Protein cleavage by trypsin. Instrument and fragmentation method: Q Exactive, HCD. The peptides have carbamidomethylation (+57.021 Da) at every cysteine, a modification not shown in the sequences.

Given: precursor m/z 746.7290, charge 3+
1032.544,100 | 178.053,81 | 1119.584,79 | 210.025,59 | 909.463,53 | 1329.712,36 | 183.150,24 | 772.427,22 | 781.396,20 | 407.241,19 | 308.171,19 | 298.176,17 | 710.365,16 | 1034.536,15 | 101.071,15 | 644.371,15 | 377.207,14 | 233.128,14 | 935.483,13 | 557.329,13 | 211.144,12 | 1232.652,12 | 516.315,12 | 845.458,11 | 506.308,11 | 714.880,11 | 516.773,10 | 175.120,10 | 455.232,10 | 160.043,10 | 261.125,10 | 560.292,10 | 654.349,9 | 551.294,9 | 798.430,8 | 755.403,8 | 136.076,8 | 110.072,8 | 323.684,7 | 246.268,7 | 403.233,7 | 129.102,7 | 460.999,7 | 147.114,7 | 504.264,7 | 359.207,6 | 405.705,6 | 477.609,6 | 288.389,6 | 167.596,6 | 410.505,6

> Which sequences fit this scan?
* LGHVVM[+15.9949]GAQPLSPYQQLVER 99%

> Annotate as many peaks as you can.
101.071 [Q immonium]; 110.072 [H immonium]; 136.076 [Y immonium]; 175.120 [y1+]; 183.150 [internal PL-CO]; 211.144 [internal PL]; 233.128 [internal PY-CO]; 261.125 [internal PY]; 298.176 [internal PLS]; 308.171 [b3+]; 403.233 [y3+]; 407.241 [b4+]; 455.232 [b9++]; 506.308 [b5+]; 516.315 [y4+]; 516.773 [y8++]; 551.294 [b11-H2O++]; 560.292 [b11++]; 644.371 [y5+]; 710.365 [b7+]; 755.403 [y6-NH3+]; 772.427 [y6+]; 781.396 [b8+]; 845.458 [b9-CH4SO+]; 909.463 [b9+]; 935.483 [y7+]; 1032.544 [y8+]; 1034.536 [y18++]; 1119.584 [b11+]; 1232.652 [y10+]; 1329.712 [y11+]

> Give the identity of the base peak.
m/z 1032.544 is due to y8+, that is, the last 8 residues (PYQQLVER), charge 1+.

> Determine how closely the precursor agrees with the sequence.
Using the theoretical m/z of 746.7282, one obtains an error of +1.1 ppm.